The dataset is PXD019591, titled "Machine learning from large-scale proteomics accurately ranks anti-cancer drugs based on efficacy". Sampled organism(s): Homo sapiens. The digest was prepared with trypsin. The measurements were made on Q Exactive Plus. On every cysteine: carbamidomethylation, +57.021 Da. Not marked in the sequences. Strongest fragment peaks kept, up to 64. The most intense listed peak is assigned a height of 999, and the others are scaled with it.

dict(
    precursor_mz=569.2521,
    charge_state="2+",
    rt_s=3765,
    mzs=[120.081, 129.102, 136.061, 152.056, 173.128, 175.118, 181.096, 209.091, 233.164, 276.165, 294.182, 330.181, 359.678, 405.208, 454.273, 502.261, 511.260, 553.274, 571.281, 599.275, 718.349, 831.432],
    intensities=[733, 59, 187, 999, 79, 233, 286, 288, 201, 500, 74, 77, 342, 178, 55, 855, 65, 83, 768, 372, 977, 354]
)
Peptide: (-17.03)-QPLFS(+79.97)PETR
Confidence: 99%
Precursor mass error: -0.6 ppm | Bond coverage: 5 of 8 | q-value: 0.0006 | From protein: Protein FAM110A (FAM110A, Q9BQ89) | Protein positions: 74-82 | Observed mass: 1136.490 Da | Residues whose order the peaks leave open: Q1-P2, L3-S5
Explained peaks: imm. F (120.08), y1 (175.12), a2 (181.10), b2 (209.09), y2 (276.17), a3 (294.18), y6-H3PO4++ (359.68), y3 (405.21), y4 (502.26), y5-H3PO4 (571.28), y6-H3PO4 (718.35), y7-H3PO4 (831.43)